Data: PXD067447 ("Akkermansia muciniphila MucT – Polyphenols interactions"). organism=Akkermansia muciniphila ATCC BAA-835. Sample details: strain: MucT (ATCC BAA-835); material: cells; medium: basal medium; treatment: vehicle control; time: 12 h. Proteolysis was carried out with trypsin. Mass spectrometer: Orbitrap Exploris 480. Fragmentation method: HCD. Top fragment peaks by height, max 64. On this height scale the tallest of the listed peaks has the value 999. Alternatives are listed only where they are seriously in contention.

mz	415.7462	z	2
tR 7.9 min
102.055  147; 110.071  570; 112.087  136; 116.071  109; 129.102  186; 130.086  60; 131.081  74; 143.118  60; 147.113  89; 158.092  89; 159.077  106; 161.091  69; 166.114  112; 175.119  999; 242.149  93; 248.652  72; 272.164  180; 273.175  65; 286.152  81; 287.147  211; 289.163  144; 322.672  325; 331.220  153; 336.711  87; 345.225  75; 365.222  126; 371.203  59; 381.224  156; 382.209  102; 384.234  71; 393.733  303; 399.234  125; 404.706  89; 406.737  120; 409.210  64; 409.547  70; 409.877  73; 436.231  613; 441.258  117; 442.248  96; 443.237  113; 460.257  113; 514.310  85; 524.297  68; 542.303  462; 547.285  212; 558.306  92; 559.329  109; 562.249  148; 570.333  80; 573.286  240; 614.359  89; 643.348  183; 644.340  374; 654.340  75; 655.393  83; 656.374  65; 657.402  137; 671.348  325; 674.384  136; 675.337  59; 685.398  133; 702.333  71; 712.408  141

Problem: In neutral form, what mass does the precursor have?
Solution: It is 829.478 Da, since (m/z − 1.00728) × 2 gives that value.

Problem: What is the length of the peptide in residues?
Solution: It contains 7 residues.

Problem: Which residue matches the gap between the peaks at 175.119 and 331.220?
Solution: Observed difference: 156.101. Matching residue: arginine (R). Residue mass: 156.101.

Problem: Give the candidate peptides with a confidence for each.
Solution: TGIVERR 0.99

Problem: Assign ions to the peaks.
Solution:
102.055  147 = imm. E; 110.071  570 = ?; 112.087  136 = imm. R-NH3; 116.071  109 = ?; 129.102  186 = ?; 130.086  60 = ?; 131.081  74 = a2; 143.118  60 = ?; 147.113  89 = ?; 158.092  89 = y1-NH3; 159.077  106 = b2; 161.091  69 = ?; 166.114  112 = ?; 175.119  999 = y1; 242.149  93 = ?; 248.652  72 = ?; 272.164  180 = ?; 273.175  65 = ?; 286.152  81 = ?; 287.147  211 = ?; 289.163  144 = ?; 322.672  325 = ?; 331.220  153 = y2; 336.711  87 = y5++; 345.225  75 = ?; 365.222  126 = y6++; 371.203  59 = ?; 381.224  156 = ?; 382.209  102 = ?; 384.234  71 = ?; 393.733  303 = ?; 399.234  125 = ?; 404.706  89 = ?; 406.737  120 = precursor-H2O++; 409.210  64 = ?; 409.547  70 = ?; 409.877  73 = ?; 436.231  613 = ?; 441.258  117 = ?; 442.248  96 = y3-H2O; 443.237  113 = y3-NH3; 460.257  113 = ?; 514.310  85 = ?; 524.297  68 = ?; 542.303  462 = y4-NH3; 547.285  212 = ?; 558.306  92 = ?; 559.329  109 = y4; 562.249  148 = ?; 570.333  80 = ?; 573.286  240 = ?; 614.359  89 = ?; 643.348  183 = ?; 644.340  374 = ?; 654.340  75 = ?; 655.393  83 = y5-NH3; 656.374  65 = b6; 657.402  137 = ?; 671.348  325 = ?; 674.384  136 = ?; 675.337  59 = ?; 685.398  133 = ?; 702.333  71 = ?; 712.408  141 = y6-NH3

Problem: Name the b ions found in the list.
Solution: b2 and b6.

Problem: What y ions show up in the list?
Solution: y1, y2, y4, y5 and y6.

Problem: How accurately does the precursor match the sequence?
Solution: Computed m/z 415.7458, giving +1.0 ppm error.

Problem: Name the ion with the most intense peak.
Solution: The annotation at m/z 175.119 is y1, which stands for the last residue (R), charge 1+.